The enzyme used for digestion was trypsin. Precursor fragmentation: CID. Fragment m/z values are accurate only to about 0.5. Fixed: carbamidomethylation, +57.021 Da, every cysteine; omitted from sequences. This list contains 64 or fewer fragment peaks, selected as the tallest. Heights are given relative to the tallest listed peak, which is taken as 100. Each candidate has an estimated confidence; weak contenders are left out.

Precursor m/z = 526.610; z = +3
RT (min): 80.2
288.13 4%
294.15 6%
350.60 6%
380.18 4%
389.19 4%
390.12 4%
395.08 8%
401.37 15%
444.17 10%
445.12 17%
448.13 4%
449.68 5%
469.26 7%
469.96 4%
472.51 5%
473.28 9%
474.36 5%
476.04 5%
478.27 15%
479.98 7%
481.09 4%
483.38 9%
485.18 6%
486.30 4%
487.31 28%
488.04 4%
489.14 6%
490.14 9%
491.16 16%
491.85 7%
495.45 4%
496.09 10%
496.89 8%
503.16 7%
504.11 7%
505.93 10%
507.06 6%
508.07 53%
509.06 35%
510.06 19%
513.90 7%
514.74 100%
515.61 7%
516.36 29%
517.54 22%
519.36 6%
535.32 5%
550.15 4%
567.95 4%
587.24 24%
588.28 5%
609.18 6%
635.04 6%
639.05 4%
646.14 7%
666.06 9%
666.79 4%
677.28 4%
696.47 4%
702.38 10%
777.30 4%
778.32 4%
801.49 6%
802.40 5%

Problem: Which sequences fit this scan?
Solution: EVDFNTATLADILR 99%

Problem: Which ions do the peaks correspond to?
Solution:
* 288.13 = y2
* 401.37 = y3 or y7^2
* 473.28 = b4-H2O
* 487.31 = y9^2 or b9-H2O^2
* 491.16 = b4
* 496.09 = b9^2
* 516.36 = y4
* 587.24 = y5 or b5-H2O
* 702.38 = b13^2
* 777.30 = b7
* 801.49 = y7

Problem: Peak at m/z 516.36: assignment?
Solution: m/z 516.36, ion y4, the last 4 residues (DILR), charge 1+.

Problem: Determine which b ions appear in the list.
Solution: b4, b7, b9 and b13.

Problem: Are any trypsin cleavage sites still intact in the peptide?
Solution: No site was missed.